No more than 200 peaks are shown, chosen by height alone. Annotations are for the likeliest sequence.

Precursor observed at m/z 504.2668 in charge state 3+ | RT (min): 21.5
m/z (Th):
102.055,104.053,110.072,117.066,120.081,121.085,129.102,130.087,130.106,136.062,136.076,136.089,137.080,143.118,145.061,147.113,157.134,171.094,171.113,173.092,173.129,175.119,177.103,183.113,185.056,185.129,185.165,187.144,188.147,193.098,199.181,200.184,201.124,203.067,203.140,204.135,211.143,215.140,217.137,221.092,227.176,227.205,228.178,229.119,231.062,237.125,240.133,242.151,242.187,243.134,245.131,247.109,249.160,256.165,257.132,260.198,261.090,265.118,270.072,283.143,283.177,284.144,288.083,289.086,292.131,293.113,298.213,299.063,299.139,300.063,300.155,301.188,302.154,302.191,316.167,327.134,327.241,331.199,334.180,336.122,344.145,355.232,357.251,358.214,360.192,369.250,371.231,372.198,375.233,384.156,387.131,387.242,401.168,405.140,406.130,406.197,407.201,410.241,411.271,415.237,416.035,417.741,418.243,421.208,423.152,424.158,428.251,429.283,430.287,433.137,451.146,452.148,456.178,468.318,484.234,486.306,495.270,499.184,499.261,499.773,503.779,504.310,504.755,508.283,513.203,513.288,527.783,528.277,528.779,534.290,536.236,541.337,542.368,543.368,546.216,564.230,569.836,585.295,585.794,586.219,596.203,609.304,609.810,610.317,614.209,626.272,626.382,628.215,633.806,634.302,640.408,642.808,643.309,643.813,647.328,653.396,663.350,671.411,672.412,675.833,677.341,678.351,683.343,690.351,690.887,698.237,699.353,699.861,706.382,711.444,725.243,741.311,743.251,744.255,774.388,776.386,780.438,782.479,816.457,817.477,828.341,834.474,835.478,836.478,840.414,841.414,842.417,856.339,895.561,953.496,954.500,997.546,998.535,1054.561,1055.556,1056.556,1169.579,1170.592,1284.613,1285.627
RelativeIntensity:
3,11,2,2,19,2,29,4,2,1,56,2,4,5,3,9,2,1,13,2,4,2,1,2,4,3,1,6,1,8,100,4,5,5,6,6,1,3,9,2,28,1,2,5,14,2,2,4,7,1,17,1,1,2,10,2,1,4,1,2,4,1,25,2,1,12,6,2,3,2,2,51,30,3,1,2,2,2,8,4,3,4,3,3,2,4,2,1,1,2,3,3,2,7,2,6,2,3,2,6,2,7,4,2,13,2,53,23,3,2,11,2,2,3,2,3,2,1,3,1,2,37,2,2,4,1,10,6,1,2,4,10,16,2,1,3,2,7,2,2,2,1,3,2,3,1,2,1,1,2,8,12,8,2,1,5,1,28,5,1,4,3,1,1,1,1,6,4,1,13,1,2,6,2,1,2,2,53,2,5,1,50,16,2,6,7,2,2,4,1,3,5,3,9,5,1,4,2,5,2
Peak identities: 102.055 -> immonium E; 129.102 -> y1-H2O; 130.087 -> y1-NH3; 130.106 -> y1-H2O M+1; 136.076 -> immonium Y; 137.080 -> immonium Y M+1; 147.113 -> y1; 193.098 -> int GY-CO; 199.181 -> a2; 200.184 -> a2 M+1; 201.124 -> int ID-CO; 203.067 -> int DD-CO; 204.135 -> y2; 215.140 -> int EI-CO; 221.092 -> int GY; 227.176 -> b2; 228.178 -> b2 M+1; 229.119 -> int ID; 231.062 -> int DD; 242.187 -> int IK; 243.134 -> int EI; 265.118 -> int YE-CO; 283.177 -> y3-H2O; 288.083 -> int DDG; 289.086 -> int DDG M+1; 293.113 -> int YE; 299.139 -> int YY-CO; 301.188 -> y3; 302.191 -> y3 M+1; 327.134 -> int YY; 336.122 -> int DGY; 344.145 -> int IDD; 371.231 -> int EIK; 384.156 -> int GYY; 401.168 -> int IDDG; 406.197 -> int YEI; 407.201 -> int YEI M+1; 411.271 -> y4-H2O; 417.741 -> y7^2+; 418.243 -> y7^2+ M+1; 429.283 -> y4; 430.287 -> y4 M+1; 451.146 -> int DDGY; 452.148 -> int DDGY M+1; 456.178 -> int YYE; 499.184 -> int DGYY; 513.203 -> int GYYE; 527.783 -> y9^2+; 534.290 -> int YEIK; 542.368 -> y5; 543.368 -> y5 M+1; 585.295 -> y10^2+; 585.794 -> y10^2+ M+1; 633.806 -> y11-H2O^2+; 634.302 -> y11-NH3^2+; 642.808 -> y11^2+; 643.309 -> y11^2+ M+1; 643.813 -> y11^2+ M+2; 653.396 -> y6-H2O; 671.411 -> y6; 672.412 -> y6 M+1; 690.351 -> y12-H2O^2+; 699.353 -> y12^2+; 699.861 -> y12^2+ M+1; 816.457 -> y7-H2O; 834.474 -> y7; 835.478 -> y7 M+1; 836.478 -> y7 M+2; 997.546 -> y8; 1054.561 -> y9; 1055.556 -> y9 M+1; 1056.556 -> y9 M+2; 1169.579 -> y10; 1170.592 -> y10 M+1; 1284.613 -> y11; 1285.627 -> y11 M+1
Candidate sequences:
  IIDDGYYEIKPGK	0.99
Molecular formula: C70H107N15O22
Calculated mass: 1509.7715 Da
Bond coverage: 12 of 12
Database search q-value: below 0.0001
Protein: Conserved hypothetical archaeal protein (MMP1720, Q6LWI9)
Residues: 144-156
Measured neutral mass: 1509.779 Da
Order taken from the database: none
Further peaks fit a co-eluting peptide: IIAAVIPPSK/2 at m/z 504.83, with 298.213 -> b3; 331.199 -> y3; 369.250 -> b4; 428.251 -> y4; 468.318 -> b5; 541.337 -> y5; 640.408 -> y6; 711.444 -> y7; 782.479 -> y8; 895.561 -> y9

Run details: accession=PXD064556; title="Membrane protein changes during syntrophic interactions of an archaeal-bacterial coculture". The study covers Nitratidesulfovibrio vulgaris str. Hildenborough and Methanococcus maripaludis S2. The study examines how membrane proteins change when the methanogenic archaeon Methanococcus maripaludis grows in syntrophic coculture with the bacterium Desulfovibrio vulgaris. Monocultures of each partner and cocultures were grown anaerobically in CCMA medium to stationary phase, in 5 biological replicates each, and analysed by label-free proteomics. Sample conditions: treatment: monoculture; material: whole cells; medium: CCMA medium, anaerobic, 37 °C; time: stationary phase. Peptides were generated by digestion with trypsin. The spectra come from Orbitrap Exploris 480, and fragmentation was by HCD.